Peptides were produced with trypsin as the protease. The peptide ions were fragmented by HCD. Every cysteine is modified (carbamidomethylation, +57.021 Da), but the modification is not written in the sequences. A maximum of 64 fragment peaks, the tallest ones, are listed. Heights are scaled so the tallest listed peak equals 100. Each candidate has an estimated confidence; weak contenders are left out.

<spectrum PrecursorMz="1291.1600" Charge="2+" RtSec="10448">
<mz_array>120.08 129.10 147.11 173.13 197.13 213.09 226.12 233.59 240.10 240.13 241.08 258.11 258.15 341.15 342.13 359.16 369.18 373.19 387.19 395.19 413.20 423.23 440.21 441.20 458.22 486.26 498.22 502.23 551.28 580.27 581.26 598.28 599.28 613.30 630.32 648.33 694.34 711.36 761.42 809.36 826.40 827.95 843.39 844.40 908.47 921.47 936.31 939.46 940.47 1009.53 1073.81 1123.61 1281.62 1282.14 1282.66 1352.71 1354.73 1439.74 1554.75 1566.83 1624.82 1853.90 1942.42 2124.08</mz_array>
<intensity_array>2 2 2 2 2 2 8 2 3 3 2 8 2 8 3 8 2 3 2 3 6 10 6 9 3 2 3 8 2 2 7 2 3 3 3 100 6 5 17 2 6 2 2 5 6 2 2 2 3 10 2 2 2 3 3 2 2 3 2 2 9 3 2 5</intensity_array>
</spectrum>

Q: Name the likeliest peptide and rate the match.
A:
1) QETVGTLDLGGASTQ[Deamidated]ITFLPQFEK: 99%

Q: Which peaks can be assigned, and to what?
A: [(147.11, "y1"), (423.23, "y3"), (551.28, "y4"), (648.33, "y5"), (761.42, "y6"), (908.47, "y7"), (1009.53, "y8"), (1352.71, "y11"), (1439.74, "y12"), (1624.82, "y15"), (2124.08, "y20"), (258.11, "b2"), (359.16, "b3"), (458.22, "b4"), (844.40, "b8"), (129.10, "y1-H2O"), (258.15, "y2-H2O"), (630.32, "y5-H2O"), (240.10, "b2-H2O"), (241.08, "b2-NH3"), (341.15, "b3-H2O"), (342.13, "b3-NH3"), (440.21, "b4-H2O"), (441.20, "b4-NH3"), (498.22, "b5-NH3"), (598.28, "b6-H2O"), (711.36, "b7-H2O"), (826.40, "b8-H2O"), (939.46, "b9-H2O"), (940.47, "b9-NH3"), (1554.75, "b16-H2O"), (1282.14, "precursor-H2O++"), (226.12, "int(PQ)"), (373.19, "int(PQF)"), (387.19, "int(ETVG)"), (502.23, "int(PQFE)"), (120.08, "F immonium")]

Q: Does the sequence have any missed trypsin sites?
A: Missed cleavages: none.

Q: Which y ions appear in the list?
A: y1, y3, y4, y5, y6, y7, y8, y11, y12, y15 and y20.

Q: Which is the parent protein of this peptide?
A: Nucleoside diphosphate phosphatase ENTPD5 (ENTPD5, O75356), residues 192 to 215.

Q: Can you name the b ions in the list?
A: b2, b3, b4 and b8.